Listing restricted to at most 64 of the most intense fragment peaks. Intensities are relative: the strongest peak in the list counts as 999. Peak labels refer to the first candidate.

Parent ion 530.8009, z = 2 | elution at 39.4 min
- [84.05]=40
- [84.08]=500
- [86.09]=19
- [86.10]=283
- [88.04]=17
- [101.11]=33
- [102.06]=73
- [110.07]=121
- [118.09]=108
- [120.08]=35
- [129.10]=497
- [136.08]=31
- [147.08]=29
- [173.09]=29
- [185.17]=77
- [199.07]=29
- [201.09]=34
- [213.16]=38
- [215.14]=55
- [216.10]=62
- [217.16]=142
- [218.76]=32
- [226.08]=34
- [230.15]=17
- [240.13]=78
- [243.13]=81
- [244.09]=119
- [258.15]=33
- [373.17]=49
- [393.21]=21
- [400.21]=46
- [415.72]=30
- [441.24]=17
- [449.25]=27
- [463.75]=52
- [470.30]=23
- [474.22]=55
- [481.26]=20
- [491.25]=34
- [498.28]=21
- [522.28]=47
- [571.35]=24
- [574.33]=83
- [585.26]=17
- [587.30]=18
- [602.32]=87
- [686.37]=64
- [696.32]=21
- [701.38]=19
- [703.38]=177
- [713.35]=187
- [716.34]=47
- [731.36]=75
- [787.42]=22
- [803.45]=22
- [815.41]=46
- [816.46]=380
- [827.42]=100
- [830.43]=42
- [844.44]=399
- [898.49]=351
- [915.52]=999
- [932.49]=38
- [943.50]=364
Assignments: 118.09 y1, 217.16 y2, 803.45 y7, 932.49 y8, 258.15 b2, 373.17 b3, 474.22 b4, 602.32 b5, 731.36 b6, 844.44 b7, 240.13 b2-H2O, 713.35 b6-H2O, 827.42 b7-NH3, 463.75 b8-NH3(2+), 101.11 a1, 230.15 a2, 816.46 a7, 522.28 parent-NH3(2+), 470.30 internal KELV, 84.05 E-H2O immonium, 84.08 K-NH3 immonium, 86.10 L/I immonium, 88.04 D immonium, 102.06 E immonium
ID: KEDTKELVV
Chance of being right: 0.99
Not ruled out: none close
Formula: C46H81N11O17 | Theoretical neutral mass: 1059.5812 Da | From protein: Tumor necrosis factor ligand superfamily member 9 (TNFSF9, P41273) | Residues whose order the peaks leave open: none

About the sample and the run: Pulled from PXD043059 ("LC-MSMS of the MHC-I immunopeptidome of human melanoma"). Taxonomy: Homo sapiens. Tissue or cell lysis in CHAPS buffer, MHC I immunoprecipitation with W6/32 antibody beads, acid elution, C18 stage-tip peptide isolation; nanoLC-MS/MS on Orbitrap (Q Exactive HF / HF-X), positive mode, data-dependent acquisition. Sample details: extract: MHC class I immunoprecipitated peptides. Protease treatment was omitted before the peptides were measured.